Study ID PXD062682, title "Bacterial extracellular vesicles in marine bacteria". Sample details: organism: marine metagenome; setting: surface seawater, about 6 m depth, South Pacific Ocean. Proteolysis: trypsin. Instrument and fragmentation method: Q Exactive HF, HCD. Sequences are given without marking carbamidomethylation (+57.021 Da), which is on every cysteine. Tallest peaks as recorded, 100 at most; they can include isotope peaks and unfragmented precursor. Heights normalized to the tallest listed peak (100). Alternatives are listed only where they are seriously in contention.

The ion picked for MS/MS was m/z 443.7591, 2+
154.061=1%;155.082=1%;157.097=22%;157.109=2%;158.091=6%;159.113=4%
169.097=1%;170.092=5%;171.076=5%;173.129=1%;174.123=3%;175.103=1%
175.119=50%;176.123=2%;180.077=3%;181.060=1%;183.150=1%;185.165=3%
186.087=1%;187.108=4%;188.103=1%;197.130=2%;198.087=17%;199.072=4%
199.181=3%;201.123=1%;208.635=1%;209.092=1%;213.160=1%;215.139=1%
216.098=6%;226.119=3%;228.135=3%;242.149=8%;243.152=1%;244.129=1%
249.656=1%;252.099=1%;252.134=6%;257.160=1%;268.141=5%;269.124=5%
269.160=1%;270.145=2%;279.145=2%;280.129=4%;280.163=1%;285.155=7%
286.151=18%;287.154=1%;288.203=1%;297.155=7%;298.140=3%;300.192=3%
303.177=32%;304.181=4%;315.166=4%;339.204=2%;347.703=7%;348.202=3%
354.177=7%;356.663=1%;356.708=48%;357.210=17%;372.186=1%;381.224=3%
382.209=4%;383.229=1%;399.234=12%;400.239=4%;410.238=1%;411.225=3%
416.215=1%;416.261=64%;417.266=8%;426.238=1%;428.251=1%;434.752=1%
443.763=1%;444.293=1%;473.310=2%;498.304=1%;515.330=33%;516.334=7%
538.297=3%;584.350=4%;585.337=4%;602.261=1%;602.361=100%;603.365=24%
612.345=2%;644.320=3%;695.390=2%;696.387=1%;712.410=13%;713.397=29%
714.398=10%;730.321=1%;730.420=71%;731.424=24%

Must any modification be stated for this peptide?
Modifications to report: none.

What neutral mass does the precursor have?
Mass (neutral) 885.504 Da, computed as (m/z − 1.00728) × 2.

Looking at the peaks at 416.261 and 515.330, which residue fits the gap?
The gap comes to 99.069. The residue that fits is valine (V), residue mass 99.068.

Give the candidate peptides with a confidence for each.
  GVQSVLQR (high)

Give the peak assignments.
m/z 175.119: y1
m/z 303.177: y2
m/z 416.261: y3
m/z 515.330: y4
m/z 602.361: y5
m/z 730.420: y6
m/z 157.097: b2
m/z 285.155: b3
m/z 372.186: b4
m/z 157.109: y1-H2O
m/z 158.091: y1-NH3
m/z 286.151: y2-NH3
m/z 399.234: y3-NH3
m/z 498.304: y4-NH3
m/z 249.656: y4-NH3²⁺
m/z 585.337: y5-NH3
m/z 713.397: y6-NH3
m/z 356.708: y6-H2O²⁺
m/z 354.177: b4-H2O
m/z 257.160: a3
m/z 434.752: p-H2O²⁺
m/z 159.113: int SV-CO
m/z 169.097: int SV-H2O
m/z 185.165: int VL-CO
m/z 187.108: int SV
m/z 188.103: int QS-CO
m/z 198.087: int QS-H2O
m/z 213.160: int VL
m/z 216.098: int QS
m/z 228.135: int VQ
m/z 242.149: int LQ
m/z 297.155: int VQS-H2O
m/z 300.192: int SVL
m/z 315.166: int VQS
m/z 428.251: int QSVL
m/z 176.123: y1+i
m/z 243.152: int LQ+i
m/z 287.154: y2-NH3+i
m/z 304.181: y2+i
m/z 357.210: y6-H2O²⁺+i
m/z 400.239: y3-NH3+i
m/z 417.266: y3+i
m/z 516.334: y4+i
m/z 603.365: y5+i
m/z 714.398: y6-NH3+i
m/z 731.424: y6+i

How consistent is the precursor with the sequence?
The m/z should be 443.7589 in theory, so the error is +0.5 ppm.

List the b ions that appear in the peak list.
b2, b3 and b4.

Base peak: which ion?
The peak at m/z 602.361 is y5: the last 5 residues (SVLQR), charge 1+.